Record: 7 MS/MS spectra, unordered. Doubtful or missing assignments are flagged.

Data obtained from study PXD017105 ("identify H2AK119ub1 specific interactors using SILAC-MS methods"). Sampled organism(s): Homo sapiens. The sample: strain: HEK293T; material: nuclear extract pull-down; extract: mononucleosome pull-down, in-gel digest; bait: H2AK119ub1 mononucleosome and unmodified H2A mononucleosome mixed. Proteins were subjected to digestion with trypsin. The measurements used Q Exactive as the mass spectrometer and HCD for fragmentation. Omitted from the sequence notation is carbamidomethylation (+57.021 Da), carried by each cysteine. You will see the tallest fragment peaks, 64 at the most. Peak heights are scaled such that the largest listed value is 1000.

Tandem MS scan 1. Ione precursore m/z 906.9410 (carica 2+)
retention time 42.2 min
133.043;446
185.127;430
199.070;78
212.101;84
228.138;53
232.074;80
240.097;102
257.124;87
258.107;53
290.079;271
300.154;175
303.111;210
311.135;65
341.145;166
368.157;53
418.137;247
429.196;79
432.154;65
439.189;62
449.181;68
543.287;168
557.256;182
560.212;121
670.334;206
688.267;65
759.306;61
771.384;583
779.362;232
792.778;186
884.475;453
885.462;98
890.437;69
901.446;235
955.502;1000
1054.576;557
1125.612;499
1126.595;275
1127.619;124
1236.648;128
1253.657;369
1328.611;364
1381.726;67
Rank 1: AACEQQAVALTLQEDR[+10.0083] (prob. 99%)
Share of listed intensity explained: 73%
Precursor neutral mass: 1811.867 Da
Assignments: {"185.127": "y1", "300.154": "y2", "429.196": "y3", "557.256": "y4", "670.334": "y5", "771.384": "y6", "884.475": "y7", "955.502": "y8", "1054.576": "y9", "1125.612": "y10", "1253.657": "y11", "1381.726": "y12", "303.111": "b3", "432.154": "b4", "560.212": "b5", "688.267": "b6", "759.306": "b7", "1236.648": "y11-NH3", "232.074": "int(AC)", "240.097": "int(EQ-H2O)", "257.124": "int(QQ)", "258.107": "int(EQ)", "290.079": "int(CE)", "418.137": "int(CEQ)", "133.043": "immonium C(cam)"}

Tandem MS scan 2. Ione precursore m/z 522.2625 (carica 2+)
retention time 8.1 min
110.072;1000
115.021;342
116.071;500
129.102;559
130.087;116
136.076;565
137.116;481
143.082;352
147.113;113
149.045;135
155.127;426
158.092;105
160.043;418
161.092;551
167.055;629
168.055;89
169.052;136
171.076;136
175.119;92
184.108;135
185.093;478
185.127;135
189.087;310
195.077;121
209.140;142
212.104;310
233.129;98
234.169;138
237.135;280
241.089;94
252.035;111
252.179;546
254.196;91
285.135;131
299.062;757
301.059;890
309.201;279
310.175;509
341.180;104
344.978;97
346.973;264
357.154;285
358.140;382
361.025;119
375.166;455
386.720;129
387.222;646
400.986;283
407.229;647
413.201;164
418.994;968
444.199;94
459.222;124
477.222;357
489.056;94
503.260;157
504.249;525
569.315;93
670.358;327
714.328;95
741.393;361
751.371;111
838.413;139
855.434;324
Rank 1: STNATNSNVK[+8.0142] (prob. 90%)
Share of listed intensity explained: 16%
Precursor neutral mass: 1042.510 Da
Assignments: {"155.127": "y1", "254.196": "y2", "569.315": "y5", "670.358": "y6", "741.393": "y7", "855.434": "y8", "189.087": "b2", "137.116": "y1-H2O", "838.413": "y8-NH3", "171.076": "b2-H2O", "161.092": "a2"}

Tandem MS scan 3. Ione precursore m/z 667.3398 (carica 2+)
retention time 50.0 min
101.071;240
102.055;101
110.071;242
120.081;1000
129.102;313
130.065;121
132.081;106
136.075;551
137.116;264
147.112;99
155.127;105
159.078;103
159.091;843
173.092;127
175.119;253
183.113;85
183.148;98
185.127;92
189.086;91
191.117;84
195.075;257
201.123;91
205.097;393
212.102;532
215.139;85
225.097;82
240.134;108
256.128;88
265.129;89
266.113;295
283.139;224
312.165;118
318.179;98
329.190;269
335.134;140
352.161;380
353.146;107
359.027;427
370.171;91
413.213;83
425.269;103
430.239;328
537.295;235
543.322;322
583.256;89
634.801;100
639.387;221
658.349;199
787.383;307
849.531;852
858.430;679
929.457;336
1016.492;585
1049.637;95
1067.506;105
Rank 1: none found
Precursor neutral mass: 1332.665 Da

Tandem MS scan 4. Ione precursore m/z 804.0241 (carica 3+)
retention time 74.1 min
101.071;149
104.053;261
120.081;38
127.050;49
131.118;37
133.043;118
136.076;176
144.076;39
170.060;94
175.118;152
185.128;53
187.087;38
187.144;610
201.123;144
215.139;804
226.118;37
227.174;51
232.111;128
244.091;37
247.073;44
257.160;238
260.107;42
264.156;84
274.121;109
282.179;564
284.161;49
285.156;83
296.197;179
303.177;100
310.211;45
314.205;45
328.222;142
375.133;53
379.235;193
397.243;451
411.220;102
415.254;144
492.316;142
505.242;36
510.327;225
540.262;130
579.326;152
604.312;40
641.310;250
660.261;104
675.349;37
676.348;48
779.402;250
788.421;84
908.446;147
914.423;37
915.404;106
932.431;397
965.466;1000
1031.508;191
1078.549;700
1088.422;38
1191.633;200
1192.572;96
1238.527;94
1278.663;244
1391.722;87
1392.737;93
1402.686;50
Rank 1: GDMDQIMESVLCVQYTEEPR[+10.0083] (prob. 90%)
Share of listed intensity explained: 26%
Precursor neutral mass: 2409.050 Da
Assignments: {"185.128": "y1", "282.179": "y2", "411.220": "y3", "540.262": "y4", "641.310": "y5", "932.431": "y7", "1031.508": "y8", "660.261": "b6", "914.423": "y7-H2O", "915.404": "y7-NH3", "1088.422": "b10-H2O", "375.133": "int(MDQ)", "101.071": "immonium Q", "104.053": "immonium M", "133.043": "immonium C(cam)", "136.076": "immonium Y"}

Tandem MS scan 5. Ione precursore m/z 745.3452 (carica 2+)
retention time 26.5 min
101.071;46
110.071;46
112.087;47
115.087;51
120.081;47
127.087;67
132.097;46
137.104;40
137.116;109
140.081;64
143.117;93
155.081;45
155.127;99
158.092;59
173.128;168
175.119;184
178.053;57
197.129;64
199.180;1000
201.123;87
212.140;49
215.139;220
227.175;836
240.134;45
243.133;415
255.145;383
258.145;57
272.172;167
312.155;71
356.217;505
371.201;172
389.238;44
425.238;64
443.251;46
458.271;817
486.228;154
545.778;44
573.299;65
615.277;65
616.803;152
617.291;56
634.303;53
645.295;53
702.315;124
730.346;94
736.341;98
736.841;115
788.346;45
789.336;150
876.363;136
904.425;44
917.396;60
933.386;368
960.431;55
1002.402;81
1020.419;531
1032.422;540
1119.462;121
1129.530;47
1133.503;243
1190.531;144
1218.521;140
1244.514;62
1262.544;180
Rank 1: SLGPPQGEEDSVPR + a sodium ion in place of a proton (+21.982 Da) (site open) (prob. 90%)
Precursor neutral mass: 1488.676 Da
Assignments: {"175.119": "y1", "272.172": "y2", "458.271": "y4", "573.299": "y5", "645.295": "y12^2+", "201.123": "b2", "258.145": "b3", "788.346": "b8", "917.396": "b9", "1032.422": "b10", "1119.462": "b11", "1218.521": "b12", "158.092": "y1-NH3", "255.145": "y2-NH3", "240.134": "b3-H2O", "173.128": "a2", "1190.531": "a12", "736.341": "precursor-H2O^2+", "736.841": "precursor-NH3^2+", "101.071": "immonium Q", "112.087": "immonium R-NH3"}

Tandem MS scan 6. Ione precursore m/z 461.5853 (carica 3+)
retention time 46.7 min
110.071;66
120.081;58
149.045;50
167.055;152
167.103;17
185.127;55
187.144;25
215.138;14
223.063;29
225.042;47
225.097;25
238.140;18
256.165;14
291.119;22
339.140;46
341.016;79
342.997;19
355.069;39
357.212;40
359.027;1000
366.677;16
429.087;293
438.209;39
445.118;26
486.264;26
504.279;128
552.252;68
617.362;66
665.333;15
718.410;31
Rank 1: HSNVNLTIFTAR[+10.0083] (prob. 99%)
Share of listed intensity explained: 27%
Precursor neutral mass: 1381.734 Da
Assignments: {"185.127": "y1", "256.165": "y2", "357.212": "y3", "504.279": "y4", "617.362": "y5", "718.410": "y6", "225.097": "b2", "339.140": "b3", "438.209": "b4", "552.252": "b5", "665.333": "b6", "486.264": "y4-H2O", "110.071": "immonium H", "120.081": "immonium F"}

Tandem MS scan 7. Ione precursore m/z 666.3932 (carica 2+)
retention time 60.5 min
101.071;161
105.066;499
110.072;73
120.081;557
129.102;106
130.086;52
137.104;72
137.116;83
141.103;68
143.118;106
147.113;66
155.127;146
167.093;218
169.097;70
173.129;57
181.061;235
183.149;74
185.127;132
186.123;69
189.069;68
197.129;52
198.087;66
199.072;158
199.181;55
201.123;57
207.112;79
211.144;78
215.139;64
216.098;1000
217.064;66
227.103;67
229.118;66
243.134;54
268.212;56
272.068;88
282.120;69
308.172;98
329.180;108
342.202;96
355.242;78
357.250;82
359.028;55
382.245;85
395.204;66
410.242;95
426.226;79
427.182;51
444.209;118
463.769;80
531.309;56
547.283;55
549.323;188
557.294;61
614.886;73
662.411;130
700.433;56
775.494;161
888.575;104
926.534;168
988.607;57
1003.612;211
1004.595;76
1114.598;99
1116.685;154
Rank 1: TNIEVEK[+8.0142]LLEK[+8.0142] (prob. 25%) or other (prob. 75%)
Precursor neutral mass: 1330.772 Da
Assignments: {"155.127": "y1", "775.494": "y6", "1003.612": "y8", "1116.685": "y9", "216.098": "b2", "329.180": "b3", "557.294": "b5", "137.116": "y1-H2O", "198.087": "b2-H2O", "199.072": "b2-NH3", "342.202": "int(IEV)"}